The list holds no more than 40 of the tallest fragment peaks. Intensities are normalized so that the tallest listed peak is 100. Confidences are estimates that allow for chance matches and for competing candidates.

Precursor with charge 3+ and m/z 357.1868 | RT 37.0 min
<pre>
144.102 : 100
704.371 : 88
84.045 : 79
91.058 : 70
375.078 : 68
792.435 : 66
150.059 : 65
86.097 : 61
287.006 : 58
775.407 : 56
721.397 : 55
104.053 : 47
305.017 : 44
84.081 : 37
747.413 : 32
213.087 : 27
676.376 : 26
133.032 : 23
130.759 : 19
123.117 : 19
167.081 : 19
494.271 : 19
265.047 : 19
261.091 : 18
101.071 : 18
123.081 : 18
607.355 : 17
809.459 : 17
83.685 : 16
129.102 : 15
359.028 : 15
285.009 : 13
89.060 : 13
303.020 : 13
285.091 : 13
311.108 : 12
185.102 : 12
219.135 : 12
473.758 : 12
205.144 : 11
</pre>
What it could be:
  KLHDINAQM (99%)
Explained intensity: 47% | Bond coverage: 5 of 8 | Precursor neutral mass: 1068.539 Da | Stretches of unproven order: K1-D4
Ions assigned:
<pre>
144.102 : 100 [?]
704.371 : 88 [b6-NH3]
84.045 : 79 [immonium Q-NH3]
91.058 : 70 [?]
375.078 : 68 [?]
792.435 : 66 [b7]
150.059 : 65 [y1]
86.097 : 61 [immonium L/I]
287.006 : 58 [?]
775.407 : 56 [b7-NH3]
721.397 : 55 [b6]
104.053 : 47 [immonium M]
305.017 : 44 [?]
84.081 : 37 [immonium K-NH3]
747.413 : 32 [?]
213.087 : 27 [?]
676.376 : 26 [?]
133.032 : 23 [?]
130.759 : 19 [?]
123.117 : 19 [?]
167.081 : 19 [?]
494.271 : 19 [b4]
265.047 : 19 [?]
261.091 : 18 [y2-NH3]
101.071 : 18 [immonium Q]
123.081 : 18 [?]
607.355 : 17 [b5]
809.459 : 17 [?]
83.685 : 16 [?]
129.102 : 15 [?]
359.028 : 15 [?]
285.009 : 13 [?]
89.060 : 13 [?]
303.020 : 13 [?]
285.091 : 13 [?]
311.108 : 12 [?]
185.102 : 12 [?]
219.135 : 12 [?]
473.758 : 12 [?]
205.144 : 11 [?]
</pre>

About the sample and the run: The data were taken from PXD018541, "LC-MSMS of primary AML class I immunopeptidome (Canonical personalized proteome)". Derived from Homo sapiens. The study sought tumor-specific antigens for an anti-leukemia vaccine by deep profiling of MHC class I-presented peptides from primary acute myeloid leukemia samples of 19 patients. Immunopeptidomes were searched against personalized canonical proteomes derived from each patient's RNA sequencing. One patient sample was expanded as a xenograft tumor in immunodeficient mice. Recorded for this sample: material: leukemic blasts; clinical group: acute myeloid leukemia; extract: MHC class I peptides. Which protease was used? None; the peptides were measured undigested. The mass spectrometer was Q Exactive HF.